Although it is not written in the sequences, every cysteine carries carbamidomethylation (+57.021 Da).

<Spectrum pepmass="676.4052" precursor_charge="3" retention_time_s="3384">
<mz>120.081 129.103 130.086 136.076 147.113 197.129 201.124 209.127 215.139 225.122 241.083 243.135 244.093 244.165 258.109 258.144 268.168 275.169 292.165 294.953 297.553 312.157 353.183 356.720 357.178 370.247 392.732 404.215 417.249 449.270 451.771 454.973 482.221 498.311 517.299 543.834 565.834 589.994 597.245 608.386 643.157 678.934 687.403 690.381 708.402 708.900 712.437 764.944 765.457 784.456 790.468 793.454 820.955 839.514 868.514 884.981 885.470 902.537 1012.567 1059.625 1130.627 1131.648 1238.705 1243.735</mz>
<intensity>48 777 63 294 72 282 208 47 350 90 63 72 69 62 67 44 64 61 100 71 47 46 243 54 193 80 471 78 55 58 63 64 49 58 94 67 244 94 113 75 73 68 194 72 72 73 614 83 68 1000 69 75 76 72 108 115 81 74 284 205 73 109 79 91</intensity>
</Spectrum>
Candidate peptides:
#1 YKGAKIQLLDLPGIIEGAK	confident, 99%
Modifications: none | Chemical formula: C94H159N23O26 | Monoisotopic mass: 2026.1827 Da | Bonds covered: 10 of 18 | Protein: Developmentally-regulated GTP-binding protein 1 (DRG1, Q9Y295) | Species: Homo sapiens
What each peak is: 129.103: y1-H2O, 130.086: y1-NH3, 136.076: Imm-Y, 147.113: y1, 201.124: y2-NH3, 215.139: int. IE-CO, 225.122: int. IE-H2O, 243.135: int. IE, 258.109: int. EGA, 258.144: y3-NH3, 275.169: y3, 292.165: b2, 370.247: int. KIQ, 392.732: y8(2+), 404.215: y4, 449.270: y9(2+), 451.771: b8(2+), 517.299: y5, 565.834: b10(2+), 687.403: y7, 784.456: y8, 868.514: y17(2+), 902.537: b8, 1012.567: y10, 1243.735: b11

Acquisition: Species: Homo sapiens. Digestion of the proteins employed trypsin. Which fragmentation method? HCD.